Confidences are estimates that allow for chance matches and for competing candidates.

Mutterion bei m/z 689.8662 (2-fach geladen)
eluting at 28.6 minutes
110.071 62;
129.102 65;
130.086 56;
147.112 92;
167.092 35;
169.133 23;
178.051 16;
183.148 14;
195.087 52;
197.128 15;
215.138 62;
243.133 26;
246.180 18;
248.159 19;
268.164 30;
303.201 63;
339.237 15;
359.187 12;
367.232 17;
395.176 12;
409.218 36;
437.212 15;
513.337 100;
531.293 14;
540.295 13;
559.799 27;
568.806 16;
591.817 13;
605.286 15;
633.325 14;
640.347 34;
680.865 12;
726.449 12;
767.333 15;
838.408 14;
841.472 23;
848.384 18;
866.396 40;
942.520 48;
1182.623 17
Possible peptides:
1) IEGHTDNVPIGVK - 99%
Mods: none | Molecular formula: C60H99N17O20 | Theoretical neutral mass: 1377.7252 Da | Explained intensity: 85% | Backbone bonds with an ion: 11 of 12 | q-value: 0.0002 | From protein: OmpA-like domain-containing protein (NITMOv2_2507, A0A0K2GD97) | Protein positions: 424-436 | Measured neutral mass: 1377.718 Da
Fragment annotation: 110.071 -> immonium H; 129.102 -> y1-H2O; 130.086 -> y1-NH3; 147.112 -> y1; 167.092 -> internal-GH-CO; 169.133 -> internal-VP-CO; 195.087 -> internal-GH; 197.128 -> internal-VP; 215.138 -> a2; 243.133 -> b2; 246.180 -> y2; 268.164 -> internal-PIG; 303.201 -> y3; 367.232 -> internal-VPIG; 409.218 -> a4; 437.212 -> b4; 513.337 -> y5; 531.293 -> y10-H2O²⁺; 540.295 -> y10²⁺; 559.799 -> y11-H2O²⁺; 568.806 -> y11²⁺; 633.325 -> y12²⁺; 680.865 -> prec-H2O²⁺; 726.449 -> y7; 767.333 -> b7; 841.472 -> y8; 848.384 -> b8-H2O; 866.396 -> b8; 942.520 -> y9

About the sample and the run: Organism of origin: Nitrospira moscoviensis. Sample details: run type: fraction series; strain: M-1; genome: NZ_CP011801.1; material: cells; medium: NOB mineral salts medium with nitrite; setting: membrane bioreactor, steady state; extract: soluble protein fraction, high pH reversed-phase fractionated; fraction: high pH fraction 2. Protease for the digest: trypsin. Note that the instrument was Q Exactive.